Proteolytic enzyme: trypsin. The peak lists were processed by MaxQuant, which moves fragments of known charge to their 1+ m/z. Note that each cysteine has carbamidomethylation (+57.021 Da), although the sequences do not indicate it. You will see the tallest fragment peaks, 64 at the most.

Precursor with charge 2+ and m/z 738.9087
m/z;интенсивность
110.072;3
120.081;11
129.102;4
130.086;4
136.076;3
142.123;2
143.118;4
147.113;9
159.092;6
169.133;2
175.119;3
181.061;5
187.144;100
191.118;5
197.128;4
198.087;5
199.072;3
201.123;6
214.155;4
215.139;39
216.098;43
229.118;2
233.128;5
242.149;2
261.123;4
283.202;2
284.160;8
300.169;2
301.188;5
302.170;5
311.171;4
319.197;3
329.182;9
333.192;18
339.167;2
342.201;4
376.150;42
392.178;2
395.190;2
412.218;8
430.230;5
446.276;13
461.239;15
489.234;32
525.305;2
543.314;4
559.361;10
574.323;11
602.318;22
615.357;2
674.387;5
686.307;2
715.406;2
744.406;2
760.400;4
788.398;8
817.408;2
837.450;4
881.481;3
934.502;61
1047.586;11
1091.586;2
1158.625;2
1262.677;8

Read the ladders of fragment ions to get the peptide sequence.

The 2+ precursor at m/z 738.9087 corresponds to a neutral mass of 1475.803 Da.

In the y series, reading runs from the C-terminus and begins at water plus a proton (19.018):
y1 147.113: +128.095 = K
y2 333.192: +186.079 = W
y3 446.276: +113.084 = L/I
y4 559.361: +113.085 = L/I
y5 674.387: +115.026 = D
y6 837.450: +163.063 = Y
y7 934.502: +97.052 = P
y8 1047.586: +113.084 = L/I
y10 1262.677: +215.091 = maybe N + T, or Q + S; order not shown
MH+ - last y ion: 214.13 = maybe L/I + T; order not shown

For the b series, read from the N-terminus and start from a proton (1.007):
b2 215.139: +214.132 = maybe L/I + T; order not shown
b3 302.170: +87.031 = S
b4 430.230: +128.060 = Q
b5 543.314: +113.084 = L/I

Result: {214.132}SQLPYDLLWK, incomplete where a mass is shown. Mass does not tell L from I, so L stands for either.

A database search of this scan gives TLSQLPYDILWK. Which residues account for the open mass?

TL weighs 214.132, for the gap of 214.132.
Total: 1475.802 Da calculated, 1475.803 Da from the precursor.

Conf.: confident
Labelled peaks: 129.102 is y1-H2O, 130.086 is y1-NH3, 136.076 is immonium Y, 147.113 is y1, 159.092 is immonium W, 187.144 is a2, 197.128 is b2-H2O, 198.087 is SQ-H2O internal, 201.123 is LS internal, 214.155 is QL-CO internal, 215.139 is b2, 216.098 is SQ internal, 229.118 is DI internal, 233.128 is PY-CO internal, 242.149 is QL internal, 261.123 is PY internal, 284.160 is b3-H2O, 300.169 is LW internal, 302.170 is b3, 311.171 is LSQ-H2O internal, 329.182 is LSQ internal, 333.192 is y2, 342.201 is DIL internal, 376.150 is PYD internal, 392.178 is YDI internal, 412.218 is b4-H2O, 430.230 is b4, 446.276 is y3, 489.234 is LPYD internal, 525.305 is b5-H2O, 543.314 is b5, 559.361 is y4, 602.318 is PYDIL internal, 674.387 is y5, 788.398 is PYDILW internal, 837.450 is y6, 934.502 is y7, 1047.586 is y8, 1158.625 is y9-NH3, 1262.677 is y10